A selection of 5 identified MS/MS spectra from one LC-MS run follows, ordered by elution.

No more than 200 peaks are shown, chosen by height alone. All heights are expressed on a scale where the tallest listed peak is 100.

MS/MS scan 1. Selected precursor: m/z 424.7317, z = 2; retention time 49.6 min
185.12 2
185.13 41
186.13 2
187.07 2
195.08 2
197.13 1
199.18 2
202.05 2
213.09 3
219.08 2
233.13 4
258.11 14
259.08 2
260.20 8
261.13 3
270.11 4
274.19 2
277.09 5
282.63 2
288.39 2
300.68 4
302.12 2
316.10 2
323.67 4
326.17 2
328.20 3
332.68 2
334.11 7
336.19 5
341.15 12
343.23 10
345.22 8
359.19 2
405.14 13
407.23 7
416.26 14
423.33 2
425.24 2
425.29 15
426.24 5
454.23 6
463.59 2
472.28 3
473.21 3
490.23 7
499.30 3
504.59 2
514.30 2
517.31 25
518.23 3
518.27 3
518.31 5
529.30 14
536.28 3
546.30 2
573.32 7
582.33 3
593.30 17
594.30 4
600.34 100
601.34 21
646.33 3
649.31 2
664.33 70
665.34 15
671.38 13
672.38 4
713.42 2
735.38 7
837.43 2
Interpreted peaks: y2 +LK (260.20), y3 +M[+15.9949] (407.23), y4 +E (536.28), y5 +G (593.30), y6 +A (664.33), b2 +AI (185.13), y3-64 (343.23), y4-64 (472.28), y4-18 (518.27), y5-64 (529.30), y6-64 (600.34), y6-18 (646.33), y7-64 (713.42), int. AGE (258.11), int. GEM[+15.9949]-18 (316.10), int. GEM[+15.9949] (334.11), int. AGEM[+15.9949] (405.14), b2 13C (186.13), y5 13C (594.30), y6-64 13C (601.34), y6 13C (665.34)
Possible identities:
- AIAGEM[+15.9949]LK (confidence 99%)
Protein match: DNA gyrase subunit A (gyrA, Q8KG27)
Another precursor seems to contribute: LAM[+15.9949]TAAVR (2+), giving y2 (274.19), y3 (345.22), y4 (416.26), y5 (517.31), y7 (735.38)

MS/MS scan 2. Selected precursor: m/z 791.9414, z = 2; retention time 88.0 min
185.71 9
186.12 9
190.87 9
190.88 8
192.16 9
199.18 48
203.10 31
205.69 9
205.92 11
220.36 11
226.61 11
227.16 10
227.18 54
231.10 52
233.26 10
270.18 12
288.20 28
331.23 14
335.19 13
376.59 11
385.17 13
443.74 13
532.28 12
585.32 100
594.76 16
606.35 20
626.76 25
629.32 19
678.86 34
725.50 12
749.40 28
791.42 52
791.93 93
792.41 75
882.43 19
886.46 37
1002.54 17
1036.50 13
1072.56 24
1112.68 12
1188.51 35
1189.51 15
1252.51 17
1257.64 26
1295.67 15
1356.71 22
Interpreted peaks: y3 +ALK (331.23), y7 (749.40), y8 +H (886.46), y8^2 (443.74), y10 +SV (1072.56), y12 +GQ (1257.64), y12^2 (629.32), y13 +V (1356.71), y13^2 (678.86), b2 +LL (227.18), a2 (199.18), int. LVG (270.18)
Possible identities:
- LLVGQSVHSETTALK (confidence 90%)
Protein match: Thiamine-phosphate pyrophosphorylase, putative (CT1174, Q8KD80)

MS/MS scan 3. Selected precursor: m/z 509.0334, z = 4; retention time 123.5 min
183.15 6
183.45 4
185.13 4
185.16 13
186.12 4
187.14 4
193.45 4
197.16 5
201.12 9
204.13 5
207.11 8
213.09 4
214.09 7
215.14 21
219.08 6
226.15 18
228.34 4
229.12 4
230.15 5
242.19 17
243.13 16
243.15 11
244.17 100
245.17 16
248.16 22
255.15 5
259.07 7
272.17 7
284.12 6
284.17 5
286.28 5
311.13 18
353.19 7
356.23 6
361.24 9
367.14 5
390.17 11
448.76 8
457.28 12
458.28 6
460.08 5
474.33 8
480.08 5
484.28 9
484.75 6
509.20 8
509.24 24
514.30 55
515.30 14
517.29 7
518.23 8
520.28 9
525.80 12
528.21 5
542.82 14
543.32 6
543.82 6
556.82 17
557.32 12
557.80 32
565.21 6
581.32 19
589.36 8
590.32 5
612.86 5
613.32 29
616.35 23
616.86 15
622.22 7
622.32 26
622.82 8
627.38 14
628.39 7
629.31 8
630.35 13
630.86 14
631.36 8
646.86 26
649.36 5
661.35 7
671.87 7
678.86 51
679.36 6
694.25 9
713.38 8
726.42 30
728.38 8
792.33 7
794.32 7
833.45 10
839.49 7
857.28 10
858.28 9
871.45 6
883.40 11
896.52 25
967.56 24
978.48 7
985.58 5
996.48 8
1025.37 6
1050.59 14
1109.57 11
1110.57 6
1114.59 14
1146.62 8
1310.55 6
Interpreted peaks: y2 +PK (244.17), y5 +GGV (457.28), y6 +G (514.30), y7 +I (627.38), b2 +IK (242.19), b6 (713.38), b10^2 (556.82), b11^2 +F (630.35), y2-18 (226.15), y2 13C (245.17), y5 13C (458.28), y6 13C (515.30), b10^2 13C (557.32), y7 13C (628.39), b11^2 13C (630.86), b11^2 13C2 (631.36)
Possible identities:
- IKIENDKTGIFM[+15.9949]IGGGVPK (confidence 90%)
Protein match: Deoxyhypusine synthase-like protein (CT0011, Q8KGF7)
Another precursor seems to contribute: AVLEM[+15.9949]AGIHDILTK (3+), giving y2 (248.16), y3 (361.24), y4 (474.33), y5 (589.36), y6 (726.42), y7 (839.49), y8 (896.52), y9 (967.56), y10 (1114.59)

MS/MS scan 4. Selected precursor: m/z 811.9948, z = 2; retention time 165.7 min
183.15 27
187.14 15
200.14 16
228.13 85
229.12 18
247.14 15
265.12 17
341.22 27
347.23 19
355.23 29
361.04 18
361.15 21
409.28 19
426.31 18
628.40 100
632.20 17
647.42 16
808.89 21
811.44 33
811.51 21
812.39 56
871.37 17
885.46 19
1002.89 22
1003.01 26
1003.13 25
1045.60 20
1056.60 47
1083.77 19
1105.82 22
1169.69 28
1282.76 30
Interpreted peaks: y3 +SLK (347.23), y6 +PAL (628.40), y10 (1056.60), y11 +L (1169.69), y12 +L (1282.76), b3 +GVA (228.13), b4 +L (341.22), a3 (200.14)
Possible identities:
- GVALLLTNNVPALSLK (confidence 90%)
Protein match: Alcohol dehydrogenase, iron-containing (CT1152, Q8KDA2)

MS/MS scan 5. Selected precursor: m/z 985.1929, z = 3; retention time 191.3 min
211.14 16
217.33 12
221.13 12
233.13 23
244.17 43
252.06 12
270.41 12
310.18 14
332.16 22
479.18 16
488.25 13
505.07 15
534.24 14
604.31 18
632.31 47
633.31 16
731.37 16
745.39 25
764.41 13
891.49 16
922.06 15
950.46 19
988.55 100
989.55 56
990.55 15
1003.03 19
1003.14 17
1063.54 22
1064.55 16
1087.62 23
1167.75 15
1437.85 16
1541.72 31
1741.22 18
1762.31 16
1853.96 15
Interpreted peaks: y2 +PK (244.17), y8 (891.49), y9 +P (988.55), y10 +V (1087.62), b4 (488.25), b6 +LY (764.41), b8 +DA (950.46), b9 +L (1063.54), b13 (1541.72), int. LP (211.14), int. PAY (332.16), int. TFDD (479.18), int. PAYSNV (632.31), int. PAYSNV 13C (633.31), y9 13C (989.55), y9 13C2 (990.55), b9 13C (1064.55)
Possible identities:
- MDKILYDALTFDDVLLVPAYSNVLPK (confidence 90%)
Protein match: Inosine-5'-monophosphate dehydrogenase (guaB, Q8KCW4)

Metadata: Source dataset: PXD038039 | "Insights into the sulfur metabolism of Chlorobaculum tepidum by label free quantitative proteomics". The sample was prepared from Chlorobaculum tepidum TLS. The sample: material: whole cell lysate; time: 40 hours post incubation. The enzyme used for digestion was trypsin. Fragmentation was carried out by HCD.